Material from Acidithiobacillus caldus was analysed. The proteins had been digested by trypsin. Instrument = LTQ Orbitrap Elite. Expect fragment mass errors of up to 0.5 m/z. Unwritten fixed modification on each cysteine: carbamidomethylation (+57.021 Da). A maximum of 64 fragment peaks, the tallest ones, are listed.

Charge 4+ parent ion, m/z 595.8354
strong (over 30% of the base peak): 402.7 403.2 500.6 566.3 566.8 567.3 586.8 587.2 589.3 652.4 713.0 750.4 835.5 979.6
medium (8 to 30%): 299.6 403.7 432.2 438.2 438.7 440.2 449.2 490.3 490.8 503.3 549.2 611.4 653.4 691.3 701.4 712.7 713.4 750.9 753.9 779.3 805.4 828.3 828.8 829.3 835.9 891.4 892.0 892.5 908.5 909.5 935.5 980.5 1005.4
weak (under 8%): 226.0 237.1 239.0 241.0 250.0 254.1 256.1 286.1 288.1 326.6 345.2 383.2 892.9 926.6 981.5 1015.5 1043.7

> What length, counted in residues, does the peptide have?
23 amino acid residues.

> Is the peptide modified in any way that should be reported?
None to report.

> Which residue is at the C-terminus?
R = arginine.

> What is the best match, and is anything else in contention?
1. LLRLDPSLAPHLQSGALSAGHAR [0.99]

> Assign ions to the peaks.
y4 = 440.2, y5^2 +A = 256.1, y6^2 +S = 299.6, y10 = 926.6, y14^2 = 701.4, b5 = 611.4, b9 = 979.6, b9^2 = 490.3, b16^2 = 835.5, b17^2 +L = 892.0, b18^2 +S = 935.5, y10-NH3 = 909.5, b6-NH3 = 691.3, b8 or y10-H2O = 908.5, b9+i = 980.5

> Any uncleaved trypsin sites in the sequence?
1 in total, after R3.

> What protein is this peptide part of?
Chromosome partitioning protein ParB (BAE27_14980, A0A1E7YWR8), residues 160 to 182.